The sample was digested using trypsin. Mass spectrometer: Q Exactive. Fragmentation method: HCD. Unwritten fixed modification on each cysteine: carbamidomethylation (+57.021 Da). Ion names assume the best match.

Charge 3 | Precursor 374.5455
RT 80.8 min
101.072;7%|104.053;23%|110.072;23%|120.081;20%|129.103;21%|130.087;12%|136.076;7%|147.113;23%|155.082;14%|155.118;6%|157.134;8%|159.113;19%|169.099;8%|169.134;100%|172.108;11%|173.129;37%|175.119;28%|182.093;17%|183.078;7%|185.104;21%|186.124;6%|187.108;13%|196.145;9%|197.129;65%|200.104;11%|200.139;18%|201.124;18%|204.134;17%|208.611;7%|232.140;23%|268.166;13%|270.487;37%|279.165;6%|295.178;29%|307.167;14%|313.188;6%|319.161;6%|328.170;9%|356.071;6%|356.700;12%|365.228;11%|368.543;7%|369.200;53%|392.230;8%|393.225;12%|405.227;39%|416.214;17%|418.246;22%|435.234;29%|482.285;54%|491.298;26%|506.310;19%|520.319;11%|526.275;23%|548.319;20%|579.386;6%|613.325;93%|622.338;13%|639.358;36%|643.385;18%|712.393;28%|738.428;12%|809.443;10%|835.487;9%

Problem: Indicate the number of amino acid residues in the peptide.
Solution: Its length is 10 residues.

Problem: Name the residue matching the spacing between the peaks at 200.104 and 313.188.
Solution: A residue mass of 113.084, that of leucine or isoleucine (L/I), matches the observed gap of 113.084.

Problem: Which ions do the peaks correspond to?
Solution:
169.13  PV-CO internal
613.33  y5
197.13  PV internal
482.29  y4
369.20  y3
405.23  y7(2+)
270.49  y7(3+)
295.18  b3-H2O
712.39  y6
175.12  y1
491.30  b5-H2O
104.05  imm. M
110.07  imm. H
232.14  y2
185.10  y3(2+)
182.09  b2-H2O
307.17  y5(2+)
622.34  b6-H2O
356.70  y6(2+)
200.10  b2
172.11  a2
809.44  y7
328.17  PVM internal
392.23  b4-H2O
101.07  a1
368.54  precursor-H2O(3+)
183.08  b2-NH3
313.19  b3

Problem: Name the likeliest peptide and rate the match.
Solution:
1) QAIPVMLHGR, 99%